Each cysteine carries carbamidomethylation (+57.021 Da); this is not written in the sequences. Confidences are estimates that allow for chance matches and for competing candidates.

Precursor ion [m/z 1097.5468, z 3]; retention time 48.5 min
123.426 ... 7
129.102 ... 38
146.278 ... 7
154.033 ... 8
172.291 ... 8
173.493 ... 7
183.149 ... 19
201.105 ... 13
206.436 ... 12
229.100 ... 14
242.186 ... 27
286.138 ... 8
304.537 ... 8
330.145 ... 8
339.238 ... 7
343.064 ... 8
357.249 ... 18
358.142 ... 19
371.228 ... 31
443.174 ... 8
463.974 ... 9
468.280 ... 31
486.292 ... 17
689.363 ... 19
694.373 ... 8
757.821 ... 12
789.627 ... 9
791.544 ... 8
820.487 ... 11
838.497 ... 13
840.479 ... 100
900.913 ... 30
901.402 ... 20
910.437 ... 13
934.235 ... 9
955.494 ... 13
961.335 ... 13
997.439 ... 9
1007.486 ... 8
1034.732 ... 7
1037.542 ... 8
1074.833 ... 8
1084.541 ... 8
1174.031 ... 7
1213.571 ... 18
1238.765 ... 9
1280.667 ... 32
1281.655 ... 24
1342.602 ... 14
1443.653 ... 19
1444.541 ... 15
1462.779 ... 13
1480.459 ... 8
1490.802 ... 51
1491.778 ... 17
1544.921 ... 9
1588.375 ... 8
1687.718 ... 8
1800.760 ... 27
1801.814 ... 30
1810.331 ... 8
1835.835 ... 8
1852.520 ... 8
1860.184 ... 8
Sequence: IKEPIKEPSEEPLPMETEEEDPKEEPIK
Confidence in the match: 0.90
Lower-ranked matches: nothing close
Modified residues: none | Chemical formula: C144H232N32O53S | Theoretical neutral mass: 3289.6163 Da | Intensity explained: 53% | Source protein: Transcription elongation regulator 1 (TCERG1, O14776) | Taxon: Homo sapiens | Precursor neutral mass: 3289.619 Da | Residues the ladder does not order: I1-K2, I5-E7, P8-E11, P14-E18, P22-E24, P26-K28
Fragment annotation: 840.479 [y7], 1490.802 [b13], 129.102 [y1-18], 1280.667 [b11], 371.228 [b3], 468.280 [b4], 900.913 [y15^2+], 242.186 [b2], 358.142 [int(PME)], 689.363 [b12^2+], 1213.571 [y10], 357.249 [y3], 486.292 [y4], 229.100 [int(PM)], 838.497 [b7], 955.494 [y8], 201.105 [int(PM-28)], 820.487 [b7-18], 443.174 [int(EPSE)], 694.373 [int(PKEEPI)], 1084.541 [y9], 339.238 [y3-18]

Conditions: The sample is from Homo sapiens. The sample: clinical group: histologically normal; time: adult; material: B cells; extract: basic reversed-phase peptide fractionation; method: basic reversed-phase fractionation, LTQ Orbitrap Elite; fraction: 15. Protease: trypsin. Fragment ions were generated by HCD.